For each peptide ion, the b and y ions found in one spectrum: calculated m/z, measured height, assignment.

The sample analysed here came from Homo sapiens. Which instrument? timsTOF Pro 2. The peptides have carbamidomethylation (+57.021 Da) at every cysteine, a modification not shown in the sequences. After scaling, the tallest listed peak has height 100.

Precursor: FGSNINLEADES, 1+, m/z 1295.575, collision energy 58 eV
519.256:90% (b5); 550.199:34% (y5); 633.299:37% (b6); 663.283:34% (y6); 746.383:81% (b7); 777.326:42% (y7); 875.426:58% (b8); 890.410:31% (y8); 946.463:20% (b9); 1004.453:14% (y9);
1061.490:28% (b10); 1091.485:30% (y10); 1148.507:23% (y11); 1190.532:100% (b11)

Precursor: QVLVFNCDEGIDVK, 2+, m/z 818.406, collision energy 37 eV
228.134:61% (b2); 341.218:82% (b3); 660.356:100% (y6); 775.383:50% (y7); 861.429:45% (b7); 976.456:23% (b8); 1105.498:34% (b9); 1295.594:65% (y11); 1408.678:28% (y12)

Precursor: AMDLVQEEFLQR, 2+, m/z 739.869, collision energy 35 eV
203.085:5% (b2); 303.178:2% (y2); 318.112:59% (b3); 416.262:22% (y3); 431.196:53% (b4); 530.264:57% (b5); 563.330:39% (y4); 658.323:13% (b6); 692.373:40% (y5); 787.365:8% (b7);
821.415:69% (y6); 916.408:4% (b8); 949.474:100% (y7); 1048.542:45% (y8); 1063.476:3% (b9); 1161.626:10% (y9); 1176.561:2% (b10); 1276.653:13% (y10); 1304.619:3% (b11)

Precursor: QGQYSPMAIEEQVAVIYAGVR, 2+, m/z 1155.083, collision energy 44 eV
274.187:67% (y2); 331.209:29% (y3); 564.241:98% (b5); 565.309:86% (y5); 678.393:100% (y6); 777.462:11% (y7); 792.334:41% (b7); 848.499:40% (y8); 863.372:100% (b8); 947.567:26% (y9);
976.456:60% (b9); 1075.626:15% (y10); 1105.498:25% (b10); 1204.668:55% (y11); 1333.711:36% (y12); 1446.795:37% (y13); 1631.773:11% (b15)

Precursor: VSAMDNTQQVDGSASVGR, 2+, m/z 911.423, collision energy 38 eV
232.140:70% (y2); 258.145:58% (b3); 331.209:51% (y3); 389.185:60% (b4); 418.241:37% (y4); 489.278:44% (y5); 504.212:52% (b5); 618.255:45% (b6); 633.331:100% (y7); 719.303:39% (b7);
748.358:21% (y8); 847.361:34% (b8); 847.427:43% (y9); 975.420:8% (b9); 975.485:22% (y10); 1074.488:42% (b10); 1103.544:49% (y11); 1189.515:22% (b11); 1246.537:20% (b12); 1333.569:55% (b13);
1433.661:19% (y14); 1564.702:12% (y15); 1590.706:22% (b16)

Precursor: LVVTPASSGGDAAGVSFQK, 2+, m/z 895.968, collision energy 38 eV
213.160:45% (b2); 312.228:53% (b3); 413.276:100% (b4); 422.240:5% (y3); 509.272:88% (y4); 510.329:24% (b5); 581.366:32% (b6); 608.340:24% (y5); 665.362:63% (y6); 668.398:25% (b7);
736.399:18% (y7); 755.430:17% (b8); 807.436:22% (y8); 812.451:26% (b9); 869.473:11% (b10); 922.463:5% (y9); 979.484:22% (y10); 984.500:29% (b11); 1036.506:42% (y11); 1055.537:27% (b12);
1123.538:10% (y12); 1126.574:20% (b13); 1183.595:19% (b14); 1210.570:23% (y13); 1281.607:18% (y14); 1282.664:5% (b15); 1369.696:16% (b16); 1378.660:45% (y15); 1479.707:25% (y16); 1578.776:26% (y17);
1644.823:26% (b18)

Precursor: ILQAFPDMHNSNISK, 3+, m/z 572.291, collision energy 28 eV
355.234:18% (b3); 426.271:42% (b4); 465.727:34% (y8++); 523.240:35% (y9++); 527.263:21% (b9++); 548.304:4% (y5); 571.767:48% (y10++); 573.340:29% (b5); 645.301:100% (y11++); 662.347:21% (y6);
680.819:69% (y12++); 744.849:77% (y13++); 784.880:22% (b14++); 785.419:21% (b7); 799.406:11% (y7); 801.391:33% (y14++); 930.446:41% (y8); 1045.473:30% (y9); 1142.526:25% (y10); 1289.594:7% (y11)

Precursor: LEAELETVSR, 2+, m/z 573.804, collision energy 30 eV
243.134:100% (b2); 314.171:25% (b3); 361.219:86% (y3); 462.267:36% (y4); 591.310:68% (y5); 685.340:44% (b6); 704.394:44% (y6); 833.436:88% (y7); 904.473:84% (y8); 1033.516:76% (y9)

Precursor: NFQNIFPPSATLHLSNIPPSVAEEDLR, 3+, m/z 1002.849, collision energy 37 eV
504.220:46% (b4); 556.783:62% (y10++); 617.304:21% (b5); 764.373:100% (b6); 861.425:26% (b7); 918.453:50% (y8); 947.994:71% (b17++); 1073.561:32% (y20++); 1112.558:10% (y10); 1122.087:77% (y21++);
1195.621:53% (y22++); 1309.185:51% (y24++)

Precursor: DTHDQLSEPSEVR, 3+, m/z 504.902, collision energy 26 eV
274.187:18% (y2); 294.161:25% (y5++); 354.141:15% (b3); 355.659:13% (b6++); 399.175:20% (b7++); 403.230:10% (y3); 469.168:15% (b4); 490.262:36% (y4); 580.283:15% (y10++); 587.315:100% (y5);
597.226:33% (b5); 699.336:5% (y12++); 710.310:25% (b6); 716.357:16% (y6); 797.342:15% (b7); 803.389:26% (y7); 916.473:6% (y8); 926.385:11% (b8)

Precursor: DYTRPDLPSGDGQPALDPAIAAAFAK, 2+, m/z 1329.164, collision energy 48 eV
748.326:100% (b6); 859.504:52% (y9); 861.410:18% (b7); 1217.543:38% (b11); 1402.623:52% (b13)